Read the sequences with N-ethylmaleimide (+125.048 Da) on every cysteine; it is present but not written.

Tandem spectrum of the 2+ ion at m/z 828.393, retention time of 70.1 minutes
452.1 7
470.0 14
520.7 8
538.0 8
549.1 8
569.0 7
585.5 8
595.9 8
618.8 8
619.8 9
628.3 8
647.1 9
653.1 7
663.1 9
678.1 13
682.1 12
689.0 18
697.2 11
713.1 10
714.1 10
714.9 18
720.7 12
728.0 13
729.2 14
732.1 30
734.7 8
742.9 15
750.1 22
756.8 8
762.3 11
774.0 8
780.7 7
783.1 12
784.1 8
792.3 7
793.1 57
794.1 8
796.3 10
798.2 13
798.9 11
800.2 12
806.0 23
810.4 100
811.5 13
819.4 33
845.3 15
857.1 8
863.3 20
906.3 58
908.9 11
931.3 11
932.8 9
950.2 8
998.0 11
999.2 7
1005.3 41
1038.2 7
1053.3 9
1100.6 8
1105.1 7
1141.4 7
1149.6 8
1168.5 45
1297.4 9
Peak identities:
b5-H2O: 470.0
y4: 549.1
y5: 678.1
b7: 750.1
y6: 793.1
y6 isotope: 794.1
precursor-H2O++: 819.4
b8-H2O: 845.3
b8: 863.3
y7: 906.3
y8: 1005.3
y9: 1168.5
y10: 1297.4
Leading candidate: LSGTEYVLDEDTWK
P(correct): 0.99
Elemental formula: C74H110N16O27; Theoretical neutral mass: 1654.7726 Da; Cleavages seen: 7 of 13; Residues whose order the peaks leave open: L1-T4, D11-K14

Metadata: Digestion protease: trypsin. The instrument was Orbitrap Fusion Lumos, and the fragmentation method was CID. MS2 resolution: low (0.5 m/z tolerance).